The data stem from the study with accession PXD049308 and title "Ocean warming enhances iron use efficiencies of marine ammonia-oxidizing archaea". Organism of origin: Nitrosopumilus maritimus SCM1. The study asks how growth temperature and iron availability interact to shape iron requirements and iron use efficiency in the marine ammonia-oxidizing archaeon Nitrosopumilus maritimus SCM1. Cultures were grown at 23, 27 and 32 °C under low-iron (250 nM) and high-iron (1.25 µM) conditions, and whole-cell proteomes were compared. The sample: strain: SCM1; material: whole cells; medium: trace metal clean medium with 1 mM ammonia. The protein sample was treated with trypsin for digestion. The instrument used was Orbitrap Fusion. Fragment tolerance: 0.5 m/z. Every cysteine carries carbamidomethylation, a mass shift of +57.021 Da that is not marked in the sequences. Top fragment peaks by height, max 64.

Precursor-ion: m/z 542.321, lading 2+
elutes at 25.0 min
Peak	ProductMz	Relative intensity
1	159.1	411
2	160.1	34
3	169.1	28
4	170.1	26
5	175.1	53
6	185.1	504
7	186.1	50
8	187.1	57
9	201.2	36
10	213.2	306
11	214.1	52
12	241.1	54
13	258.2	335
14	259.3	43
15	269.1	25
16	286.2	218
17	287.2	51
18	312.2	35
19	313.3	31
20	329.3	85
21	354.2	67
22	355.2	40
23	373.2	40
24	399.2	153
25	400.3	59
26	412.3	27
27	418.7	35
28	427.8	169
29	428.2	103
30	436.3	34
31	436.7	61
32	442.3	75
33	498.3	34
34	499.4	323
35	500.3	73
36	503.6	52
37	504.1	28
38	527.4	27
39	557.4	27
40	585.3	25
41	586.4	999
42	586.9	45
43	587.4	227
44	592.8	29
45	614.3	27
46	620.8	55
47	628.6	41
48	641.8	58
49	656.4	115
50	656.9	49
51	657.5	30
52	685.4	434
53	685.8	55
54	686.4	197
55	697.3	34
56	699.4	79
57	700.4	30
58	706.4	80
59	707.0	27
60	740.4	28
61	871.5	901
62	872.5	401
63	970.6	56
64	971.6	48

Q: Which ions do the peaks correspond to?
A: y1 +R at 175.1; y4 +PAV at 442.3; y5 +G at 499.4; y6 +S at 586.4; y7 +V at 685.4; y8 +W at 871.5; y8^2 at 436.3; y9 +V at 970.6; b2 +IV at 213.2; b3 +W at 399.2; b4 +V at 498.3; b5 +S at 585.3; a2 at 185.1; a5 at 557.4; imm W at 159.1; y5 13C at 500.3; y8 13C at 872.5

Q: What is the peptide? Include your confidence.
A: IVWVSGPAVR
Probability correct: 99%
Other candidates: -

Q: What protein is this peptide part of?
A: A-type ATP synthase subunit A (atpA, A9A2R0), residues 7 to 16.

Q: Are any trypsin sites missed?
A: There are none.

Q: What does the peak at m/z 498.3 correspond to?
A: The signal at m/z 498.3 is annotated b4: the first 4 residues (IVWV), charge 1+.

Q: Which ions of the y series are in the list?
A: y1, y4, y5, y6, y7, y8 and y9.